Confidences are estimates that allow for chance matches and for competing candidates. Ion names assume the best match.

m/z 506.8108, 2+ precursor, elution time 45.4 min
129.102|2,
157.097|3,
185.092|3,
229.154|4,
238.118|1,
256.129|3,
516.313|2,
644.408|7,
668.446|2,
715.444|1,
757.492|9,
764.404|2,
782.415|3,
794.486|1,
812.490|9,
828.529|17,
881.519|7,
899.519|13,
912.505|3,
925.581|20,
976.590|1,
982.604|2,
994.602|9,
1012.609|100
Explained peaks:
- y4, 516.313
- y5 +K, 644.408
- y6 +L, 757.492
- y7 +A, 828.529
- y8 +P, 925.581
- b2 +SP, 185.092
- b3 +A, 256.129
- b8, 881.519
- b3-H2O, 238.118
- a2, 157.097
- precursor, 1012.609
Interpretation: SPALKRLDL
Confidence: 0.99
Chemical formula: C45H81N13O13
Share of listed intensity explained: 77%
Cleavages seen: 6 of 8
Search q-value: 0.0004
Species: Homo sapiens
Order not fixed by the main ion series: R6-D8

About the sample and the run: Source species: Homo sapiens. The peptides went into the measurement without being digested by a protease. These spectra were measured on Orbitrap Fusion Lumos.